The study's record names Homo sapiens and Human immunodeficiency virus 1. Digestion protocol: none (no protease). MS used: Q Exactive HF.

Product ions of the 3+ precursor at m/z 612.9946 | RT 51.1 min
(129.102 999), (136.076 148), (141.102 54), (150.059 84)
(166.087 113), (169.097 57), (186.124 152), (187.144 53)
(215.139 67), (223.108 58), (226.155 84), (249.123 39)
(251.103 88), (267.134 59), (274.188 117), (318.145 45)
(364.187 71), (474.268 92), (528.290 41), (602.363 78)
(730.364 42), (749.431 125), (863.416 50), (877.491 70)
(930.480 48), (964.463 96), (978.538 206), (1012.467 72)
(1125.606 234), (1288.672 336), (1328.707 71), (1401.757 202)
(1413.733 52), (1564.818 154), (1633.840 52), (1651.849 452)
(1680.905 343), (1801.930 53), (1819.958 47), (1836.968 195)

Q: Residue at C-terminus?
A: R (arginine).

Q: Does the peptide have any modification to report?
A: No modifications to list.

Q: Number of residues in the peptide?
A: The peptide has 15 residues.

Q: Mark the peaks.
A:
ion	m/z
y2 +VR	274.188
y4 +AE	474.268
y5 +K	602.363
y6 +F	749.431
y7 +Q	877.491
y8 +T	978.538
y9 +F	1125.606
y10 +Y	1288.672
y11 +L	1401.757
y12 +Y	1564.818
y13 +S	1651.849
b2 +GK	186.124
y13-H2O	1633.840
b2-NH3	169.097
prec	1836.968
int. SY-CO	223.108
int. FT	249.123
int. SY	251.103
int. SYL	364.187
imm. Y	136.076

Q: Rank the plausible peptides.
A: GKSYLYFTQFKAEVR
Confidence in the match: 99%
Lower-ranked matches: none found